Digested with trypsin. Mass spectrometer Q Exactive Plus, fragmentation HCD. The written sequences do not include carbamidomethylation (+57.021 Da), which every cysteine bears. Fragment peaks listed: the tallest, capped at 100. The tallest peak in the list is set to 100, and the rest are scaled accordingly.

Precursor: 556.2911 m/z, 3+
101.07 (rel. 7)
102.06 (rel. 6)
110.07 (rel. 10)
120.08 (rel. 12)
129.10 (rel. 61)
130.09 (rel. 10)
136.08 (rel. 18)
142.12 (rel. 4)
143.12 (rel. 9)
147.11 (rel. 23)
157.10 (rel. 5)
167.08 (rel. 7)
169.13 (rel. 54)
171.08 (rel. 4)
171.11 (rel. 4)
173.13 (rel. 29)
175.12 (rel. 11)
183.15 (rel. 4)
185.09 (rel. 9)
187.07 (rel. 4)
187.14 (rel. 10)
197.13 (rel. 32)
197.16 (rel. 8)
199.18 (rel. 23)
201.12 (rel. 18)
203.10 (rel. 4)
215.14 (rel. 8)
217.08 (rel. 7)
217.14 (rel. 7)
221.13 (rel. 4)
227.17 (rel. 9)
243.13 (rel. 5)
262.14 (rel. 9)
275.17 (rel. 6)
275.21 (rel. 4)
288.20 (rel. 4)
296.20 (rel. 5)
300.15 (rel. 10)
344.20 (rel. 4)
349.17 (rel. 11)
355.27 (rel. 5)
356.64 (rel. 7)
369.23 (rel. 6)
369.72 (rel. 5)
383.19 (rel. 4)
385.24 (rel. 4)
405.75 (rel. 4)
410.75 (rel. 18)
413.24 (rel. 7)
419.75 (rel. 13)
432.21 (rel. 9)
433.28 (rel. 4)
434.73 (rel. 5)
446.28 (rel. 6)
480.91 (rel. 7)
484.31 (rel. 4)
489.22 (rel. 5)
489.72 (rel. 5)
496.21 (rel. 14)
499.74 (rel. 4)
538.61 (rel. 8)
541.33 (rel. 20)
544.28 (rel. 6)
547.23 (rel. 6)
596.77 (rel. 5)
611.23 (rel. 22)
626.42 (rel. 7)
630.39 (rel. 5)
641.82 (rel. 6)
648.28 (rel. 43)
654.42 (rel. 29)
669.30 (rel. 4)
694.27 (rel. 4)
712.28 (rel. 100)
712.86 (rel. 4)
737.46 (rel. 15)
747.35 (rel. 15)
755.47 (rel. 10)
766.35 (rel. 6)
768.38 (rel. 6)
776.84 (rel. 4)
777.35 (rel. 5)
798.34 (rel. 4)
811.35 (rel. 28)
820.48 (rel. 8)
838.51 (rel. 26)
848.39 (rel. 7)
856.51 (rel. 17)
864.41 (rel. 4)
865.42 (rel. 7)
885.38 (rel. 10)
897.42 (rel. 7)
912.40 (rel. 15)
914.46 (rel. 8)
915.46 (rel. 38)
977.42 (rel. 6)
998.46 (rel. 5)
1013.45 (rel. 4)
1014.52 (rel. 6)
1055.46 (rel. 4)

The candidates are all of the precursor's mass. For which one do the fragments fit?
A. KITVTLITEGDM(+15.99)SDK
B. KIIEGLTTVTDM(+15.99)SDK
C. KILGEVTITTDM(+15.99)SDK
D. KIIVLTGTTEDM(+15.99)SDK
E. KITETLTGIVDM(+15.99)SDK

B, namely KIIEGLTTVTDM(+15.99)SDK.

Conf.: 99%
Peak annotations: y_1 = 147.11; y_2 = 262.14; y_3 = 349.17; y_4 = 496.21; y_5 = 611.23; y_6 = 712.28; y_6^2 = 356.64; y_7 = 811.35; y_8 = 912.40; y_9 = 1013.45; b_3 = 355.27; b_4 = 484.31; b_5 = 541.33; b_6 = 654.42; b_7 = 755.47; b_8 = 856.51; y_1-18 = 129.10; y_1-17 = 130.09; y_4-64 = 432.21; y_5-64 = 547.23; y_6-18 = 694.27; y_7-64 = 747.35; y_12-17^2 = 648.28; b_3-18^2 = 169.13; b_7-18 = 737.46; b_7-18^2 = 369.23; b_7-17^2 = 369.72; b_8-18 = 838.51; b_8-18^2 = 419.75; a_6 = 626.42; int GL-28 = 143.12; int GL = 171.11; int TV-28 = 173.13; int TT-18 = 185.09; int EG = 187.07; int LT-28 = 187.14; int LT-18 = 197.13; int II-28 = 199.18; int TV = 201.12; int TT = 203.10; int LT = 215.14; int TD = 217.08; int II = 227.17; int IE = 243.13; int IEG = 300.15; int IIEG = 413.24; imm. E = 102.06